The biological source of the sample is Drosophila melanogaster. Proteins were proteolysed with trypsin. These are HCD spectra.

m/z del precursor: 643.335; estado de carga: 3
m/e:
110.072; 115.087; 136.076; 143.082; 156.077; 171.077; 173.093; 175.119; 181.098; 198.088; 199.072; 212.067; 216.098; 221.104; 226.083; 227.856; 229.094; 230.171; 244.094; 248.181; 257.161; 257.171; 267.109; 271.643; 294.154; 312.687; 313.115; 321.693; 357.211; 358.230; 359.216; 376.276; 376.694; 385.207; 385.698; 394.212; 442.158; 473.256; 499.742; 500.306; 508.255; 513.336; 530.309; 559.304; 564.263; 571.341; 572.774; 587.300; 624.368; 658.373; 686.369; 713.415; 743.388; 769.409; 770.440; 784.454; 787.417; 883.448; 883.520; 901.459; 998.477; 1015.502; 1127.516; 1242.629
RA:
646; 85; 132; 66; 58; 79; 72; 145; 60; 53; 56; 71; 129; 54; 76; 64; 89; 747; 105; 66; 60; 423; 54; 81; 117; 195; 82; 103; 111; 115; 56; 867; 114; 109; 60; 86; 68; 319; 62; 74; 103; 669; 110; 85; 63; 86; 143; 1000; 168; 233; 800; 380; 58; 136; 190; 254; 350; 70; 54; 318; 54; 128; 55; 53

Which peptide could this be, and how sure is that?
1. [TMT6plex]-QDNVTNNEAAEHK[TMT6plex]: 99%

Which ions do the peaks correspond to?
376.276 -> y1, 513.336 -> y2, 257.171 -> y2^2, 321.693 -> y3^2, 713.415 -> y4, 357.211 -> y4^2, 784.454 -> y5, 1242.629 -> y9, 358.230 -> b1, 473.256 -> b2, 587.300 -> b3, 686.369 -> b4, 787.417 -> b5, 901.459 -> b6, 1015.502 -> b7, 624.368 -> y3-H2O, 312.687 -> y3-H2O^2, 769.409 -> b5-H2O, 883.448 -> b6-H2O, 998.477 -> b7-NH3, 1127.516 -> b8-NH3, 559.304 -> a3, 658.373 -> a4, 115.087 -> int AA-CO, 143.082 -> int AA, 198.088 -> int TN-H2O, 216.098 -> int TN, 226.083 -> int NE-H2O, 229.094 -> int NN, 244.094 -> int NE, 267.109 -> int EH, 110.072 -> immonium H, 230.171 -> tag ion

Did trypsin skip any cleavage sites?
It has none.

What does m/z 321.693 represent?
The ion y3^2 gives the peak at m/z 321.693; it corresponds to the last 3 residues (EHK), charge 2+.

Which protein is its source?
RT11968p1 (NK7.1-RA, F9W347), residues 451 to 463 (not unique: other genes encoding it, 1).

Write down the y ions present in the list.
y1, y2, y3, y4, y5 and y9.